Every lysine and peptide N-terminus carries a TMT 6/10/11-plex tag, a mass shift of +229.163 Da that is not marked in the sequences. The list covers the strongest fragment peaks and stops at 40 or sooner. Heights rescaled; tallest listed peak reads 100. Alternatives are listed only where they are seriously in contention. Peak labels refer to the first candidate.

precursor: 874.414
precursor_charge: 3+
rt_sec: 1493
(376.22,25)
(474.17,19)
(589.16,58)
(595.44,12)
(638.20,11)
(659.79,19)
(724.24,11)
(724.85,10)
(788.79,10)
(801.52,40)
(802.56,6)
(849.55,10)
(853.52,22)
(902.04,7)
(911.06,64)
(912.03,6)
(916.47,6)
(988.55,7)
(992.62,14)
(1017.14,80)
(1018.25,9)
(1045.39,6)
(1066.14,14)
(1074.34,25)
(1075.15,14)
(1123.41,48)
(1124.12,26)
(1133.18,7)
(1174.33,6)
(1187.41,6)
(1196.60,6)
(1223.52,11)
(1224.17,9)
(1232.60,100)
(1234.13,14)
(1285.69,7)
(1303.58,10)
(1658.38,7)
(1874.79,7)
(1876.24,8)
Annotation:
y1 +K	376.22
y3 +FD	638.20
y4 +Y	801.52
y5 +D	916.47
y6 +E	1045.39
y7 +E	1174.33
y8 +E	1303.58
y12^2	988.55
y13^2 +G	1017.14
y14^2 +D	1074.34
b2 +ED	474.17
b3 +D	589.16
b7^2	595.44
b8^2 +E	659.79
b9^2 +E	724.24
b10^2 +E	788.79
b11^2 +E	853.52
b12^2 +D	911.06
b13^2 +Y	992.62
b14^2 +F	1066.14
b15^2 +D	1123.41
b12-H2O^2	902.04
y4 M+1	802.56
Best hit: EDDGKGEEEEEDYFDK
Reliability: high
PTMs: only the fixed ones
Chemical formula: C104[13C]12H172N21[15N]3O44
Calculated monoisotopic mass: 2620.2273 Da
Matched intensity: 67%
Backbone bonds with an ion: 12 of 15
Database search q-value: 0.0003
Source protein: Zinc finger protein 106 (ZNF106, Q9H2Y7)
Protein positions: 54-69
Neutral mass: 2620.220 Da
Order not shown by the fragments: E1-D2, K5-E7

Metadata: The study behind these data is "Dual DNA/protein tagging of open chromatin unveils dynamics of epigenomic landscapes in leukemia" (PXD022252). Sample: Homo sapiens. The study introduces iDAPT, a combined transposase/peroxidase method that tags DNA and proteins at accessible chromatin, and uses iDAPT-MS to identify proteins bound to open chromatin. It was applied to human leukemia cell lines, including granulocytic differentiation of acute promyelocytic leukemia cells. Conditions are multiplexed by TMT labelling within each run. The sample: material: nuclear lysate; extract: streptavidin enrichment of biotin-tagged chromatin proteins. Proteolysis was carried out with trypsin. Spectra were recorded on LTQ Orbitrap using CID fragmentation. Fragments were measured at unit resolution, so match them within 0.5 m/z.